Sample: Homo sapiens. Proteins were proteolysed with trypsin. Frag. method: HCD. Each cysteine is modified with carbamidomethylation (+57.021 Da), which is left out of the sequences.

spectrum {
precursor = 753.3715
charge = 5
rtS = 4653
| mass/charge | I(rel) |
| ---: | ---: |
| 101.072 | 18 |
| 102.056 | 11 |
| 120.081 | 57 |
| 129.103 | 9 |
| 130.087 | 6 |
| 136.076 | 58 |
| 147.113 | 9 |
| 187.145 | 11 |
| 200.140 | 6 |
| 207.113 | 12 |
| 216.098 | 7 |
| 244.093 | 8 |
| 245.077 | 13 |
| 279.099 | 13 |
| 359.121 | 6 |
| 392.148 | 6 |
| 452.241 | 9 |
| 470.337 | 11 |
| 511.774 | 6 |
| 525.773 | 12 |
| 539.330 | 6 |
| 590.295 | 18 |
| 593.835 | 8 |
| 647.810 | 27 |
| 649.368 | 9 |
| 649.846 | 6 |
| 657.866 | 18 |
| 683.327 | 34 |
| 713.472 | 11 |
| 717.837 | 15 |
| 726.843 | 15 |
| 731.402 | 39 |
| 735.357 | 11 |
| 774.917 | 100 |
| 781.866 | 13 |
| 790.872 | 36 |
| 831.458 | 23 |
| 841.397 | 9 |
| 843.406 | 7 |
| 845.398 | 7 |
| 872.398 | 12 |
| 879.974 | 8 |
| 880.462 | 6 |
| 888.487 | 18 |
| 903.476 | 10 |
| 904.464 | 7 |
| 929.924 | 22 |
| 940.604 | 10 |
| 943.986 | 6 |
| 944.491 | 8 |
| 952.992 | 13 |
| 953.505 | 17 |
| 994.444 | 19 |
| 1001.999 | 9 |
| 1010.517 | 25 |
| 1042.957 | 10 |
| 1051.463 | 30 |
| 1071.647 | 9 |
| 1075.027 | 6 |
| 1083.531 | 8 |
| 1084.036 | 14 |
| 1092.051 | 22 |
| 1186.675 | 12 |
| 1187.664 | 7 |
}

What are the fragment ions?
immonium Q 101.072
immonium E 102.056
immonium F 120.081
b2++ 129.103
y1-NH3 130.087
immonium Y 136.076
y1 147.113
y3++ 187.145
internal-SQ 216.098
internal-EN 244.093
internal-ED 245.077
internal-YD 279.099
internal-DEN 359.121
internal-FED 392.148
b9++ 452.241
y4 470.337
b10++ 525.773
b11++ 590.295
y10++ 593.835
b12++ 647.810
y11++ 657.866
b13++ 683.327
y6 713.472
b14-H2O++ 717.837
b14++ 726.843
y12++ 731.402
y13++ 774.917
b15-H2O++ 781.866
b15++ 790.872
y14++ 831.458
b16++ 872.398
y15-NH3++ 879.974
y15++ 888.487
b9 903.476
b17++ 929.924
y8 940.604
y16-H2O++ 943.986
y16-NH3++ 944.491
y16++ 952.992
b18++ 994.444
y17-NH3++ 1001.999
y17++ 1010.517
b19-NH3++ 1042.957
b19++ 1051.463
y9 1071.647
y18-NH3++ 1083.531
y18-NH3++ isotope 1084.036
y18++ 1092.051
y10 1186.675

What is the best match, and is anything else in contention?
* KKGQEAGGFFEDASQYDENLSFQDMNLSRPLLK - 99%

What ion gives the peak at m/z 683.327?
m/z 683.327 is labelled b13++, which refers to the first 13 residues (KKGQEAGGFFEDA), charge 2+.